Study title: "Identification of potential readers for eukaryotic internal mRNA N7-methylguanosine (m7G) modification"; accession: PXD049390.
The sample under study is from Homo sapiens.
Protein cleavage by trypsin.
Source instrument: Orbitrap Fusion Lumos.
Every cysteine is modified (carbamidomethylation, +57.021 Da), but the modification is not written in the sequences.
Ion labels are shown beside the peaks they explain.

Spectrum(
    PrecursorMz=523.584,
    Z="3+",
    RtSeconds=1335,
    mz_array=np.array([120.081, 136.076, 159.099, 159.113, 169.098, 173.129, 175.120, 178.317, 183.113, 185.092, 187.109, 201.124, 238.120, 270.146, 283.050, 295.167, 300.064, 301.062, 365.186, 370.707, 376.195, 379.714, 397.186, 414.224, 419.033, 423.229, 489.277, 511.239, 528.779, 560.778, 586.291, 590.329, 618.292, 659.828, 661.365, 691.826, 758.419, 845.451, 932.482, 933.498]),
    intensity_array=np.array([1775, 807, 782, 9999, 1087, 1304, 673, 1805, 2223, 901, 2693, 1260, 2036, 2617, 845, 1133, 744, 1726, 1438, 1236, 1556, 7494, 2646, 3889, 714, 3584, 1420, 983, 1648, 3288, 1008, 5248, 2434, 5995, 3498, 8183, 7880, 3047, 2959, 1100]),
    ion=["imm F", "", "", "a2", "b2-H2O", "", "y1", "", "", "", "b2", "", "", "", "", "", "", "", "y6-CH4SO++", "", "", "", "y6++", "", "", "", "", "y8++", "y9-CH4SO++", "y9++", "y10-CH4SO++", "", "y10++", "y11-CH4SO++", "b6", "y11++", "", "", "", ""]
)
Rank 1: SVFDVLDGEEM(ox)RR
Estimated confidence: very strong, 99%
Competing matches: none close
Mods: oxidation on M11
Calculated monoisotopic mass: 1567.7301 Da
Bond coverage: 7 of 12
Source protein: Cap-specific mRNA (nucleoside-2'-O-)-methyltransferase 1 (CMTR1, Q8N1G2)
Precursor neutral mass: 1567.730 Da
Likely also present: LSSPATLNSR/2 at m/z 523.28, with 201.124 [b2], 376.195 [y3], 489.277 [y4], 590.329 [y5], 758.419 [y7], 845.451 [y8], 932.482 [y9]